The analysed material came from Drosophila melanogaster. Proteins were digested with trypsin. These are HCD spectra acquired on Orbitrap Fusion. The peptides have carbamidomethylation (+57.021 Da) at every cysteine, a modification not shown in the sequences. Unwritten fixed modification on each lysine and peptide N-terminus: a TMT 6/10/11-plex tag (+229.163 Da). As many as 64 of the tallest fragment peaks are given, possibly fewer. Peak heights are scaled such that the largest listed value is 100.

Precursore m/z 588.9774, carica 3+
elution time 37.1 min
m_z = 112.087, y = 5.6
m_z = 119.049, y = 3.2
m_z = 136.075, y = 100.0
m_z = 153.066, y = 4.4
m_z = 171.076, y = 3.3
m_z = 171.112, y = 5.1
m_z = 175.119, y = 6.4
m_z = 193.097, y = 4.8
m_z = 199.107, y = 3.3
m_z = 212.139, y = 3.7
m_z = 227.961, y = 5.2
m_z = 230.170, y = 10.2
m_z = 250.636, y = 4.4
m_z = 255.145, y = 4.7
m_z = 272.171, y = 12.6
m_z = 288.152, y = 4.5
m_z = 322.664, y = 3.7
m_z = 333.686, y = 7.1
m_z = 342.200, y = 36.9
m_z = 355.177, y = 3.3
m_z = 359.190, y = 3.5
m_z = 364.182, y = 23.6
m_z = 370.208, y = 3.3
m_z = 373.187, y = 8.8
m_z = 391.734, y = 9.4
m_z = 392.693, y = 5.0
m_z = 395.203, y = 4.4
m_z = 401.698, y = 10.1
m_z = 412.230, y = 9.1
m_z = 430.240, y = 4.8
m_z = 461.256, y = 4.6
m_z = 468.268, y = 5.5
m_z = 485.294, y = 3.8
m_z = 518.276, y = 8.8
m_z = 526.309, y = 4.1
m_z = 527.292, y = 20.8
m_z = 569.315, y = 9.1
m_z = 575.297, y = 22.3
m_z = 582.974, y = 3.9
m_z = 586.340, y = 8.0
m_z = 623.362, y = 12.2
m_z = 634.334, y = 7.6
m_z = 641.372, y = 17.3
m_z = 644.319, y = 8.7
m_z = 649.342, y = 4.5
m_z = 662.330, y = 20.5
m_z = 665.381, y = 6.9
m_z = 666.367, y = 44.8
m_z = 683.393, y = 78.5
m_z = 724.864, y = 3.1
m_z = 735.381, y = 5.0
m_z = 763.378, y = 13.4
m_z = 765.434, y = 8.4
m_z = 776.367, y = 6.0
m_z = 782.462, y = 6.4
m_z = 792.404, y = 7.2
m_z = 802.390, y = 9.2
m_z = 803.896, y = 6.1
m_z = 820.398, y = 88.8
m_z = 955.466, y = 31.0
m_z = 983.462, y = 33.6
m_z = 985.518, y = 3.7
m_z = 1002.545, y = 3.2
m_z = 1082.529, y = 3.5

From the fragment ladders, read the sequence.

The precursor appears at m/z 588.9774 with charge 3+; its neutral mass is 1763.910 Da.

y series, C-terminal end first, starting from the mass of water plus a proton (19.018):
y1 175.119: +156.101 = R
y2 272.171: +97.052 = P
y4 485.294: +213.123 = a gap consistent with G + R, or N + V
y5 586.340: +101.046 = T
y6 683.393: +97.053 = P
y7 782.462: +99.069 = V
y9 1002.545: +220.083 = a gap consistent with G + Y
Gap from the last y ion to MH+: 762.37 = an unread stretch

From the N-terminus, the b series, with one proton (1.007) as its origin:
b(n) 461.256: +460.249 = a gap consistent with A + C(+57.02), after taking off the terminal +229.16
b(n) 518.276: +57.020 = G
b(n) 575.297: +57.021 = G
b(n) 662.330: +87.033 = S
b(n) 763.378: +101.048 = T
b(n) 820.398: +57.020 = G
b(n) 983.462: +163.064 = Y
b(n) 1082.529: +99.067 = V

Together the steps give <460.249>GGSTGYVPT<213.123>PR, with each open stretch written as its mass.

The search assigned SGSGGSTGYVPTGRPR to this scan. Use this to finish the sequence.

(tmt)-SGS weighs 460.248, for the gap of 460.249.
GR weighs 213.123, for the gap of 213.123.
Calculated mass 1763.912 Da; observed 1763.910 Da.

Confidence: 0.99
What each peak is: imm(R-NH3) 112.09; imm(Y) 136.08; PT-CO internal 171.11; y1 175.12; PT internal 199.11; cleaved tag 230.17; y2-NH3 255.15; y2 272.17; y6-NH3^2+ 333.69; y6^2+ 342.20; y7^2+ 391.73; PTGR internal 412.23; b3 461.26; y4-NH3 468.27; y4 485.29; b4 518.28; y5-NH3 569.32; b5 575.30; p-H2O^3+ 582.97; y5 586.34; a6 634.33; b6-H2O 644.32; b6 662.33; y6-H2O 665.38; y6-NH3 666.37; y6 683.39; y15^2+ 724.86; a7 735.38; b7 763.38; y7-NH3 765.43; y7 782.46; a8 792.40; b8-H2O 802.39; b8 820.40; a9 955.47; b9 983.46; y9-NH3 985.52; y9 1002.55; b10 1082.53